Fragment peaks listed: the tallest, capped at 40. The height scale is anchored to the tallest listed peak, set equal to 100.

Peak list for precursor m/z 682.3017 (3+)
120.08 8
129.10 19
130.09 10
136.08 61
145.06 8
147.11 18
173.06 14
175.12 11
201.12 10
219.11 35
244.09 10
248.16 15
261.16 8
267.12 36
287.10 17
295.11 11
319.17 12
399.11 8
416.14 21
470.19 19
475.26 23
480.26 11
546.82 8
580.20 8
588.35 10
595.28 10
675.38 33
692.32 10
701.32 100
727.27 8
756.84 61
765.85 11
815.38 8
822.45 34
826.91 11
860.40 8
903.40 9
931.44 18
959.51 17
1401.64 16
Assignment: DGNEVEPDDDHFSIGVGSR (prob. 99%)
Formula: C84H125N25O35 | Calculated mass: 2043.8770 Da | Precursor mass error: +3.1 ppm | Share of listed intensity explained: 62% | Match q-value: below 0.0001 | Protein: RISC-loading complex subunit TARBP2 (TARBP2, Q15633) | Species: Homo sapiens
Annotation: 175.12 y1, 319.17 y3, 475.26 y5, 588.35 y6, 675.38 y7, 822.45 y8, 959.51 y9, 480.26 y9^2+, 595.28 y11^2+, 1401.64 y13, 701.32 y13^2+, 765.85 y14^2+, 815.38 y15^2+, 173.06 b2, 287.10 b3, 416.14 b4, 692.32 y13-18^2+, 756.84 y14-18^2+, 399.11 b4-17, 145.06 a2, 201.12 internal-SI, 244.09 internal-NE, 580.20 internal-PDDDH, 727.27 internal-PDDDHF, 120.08 immonium F

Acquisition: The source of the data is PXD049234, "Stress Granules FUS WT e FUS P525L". The sample was taken from Homo sapiens. Sample details: material: stress granule immunoprecipitate; genotype: FUS P525L; treatment: anti-GFP pull-down (GFP-G3BP1); stress: sodium arsenite 0.5 mM. The peptides result from digestion with trypsin. Spectra from Orbitrap Exploris 480, fragmentation method HCD.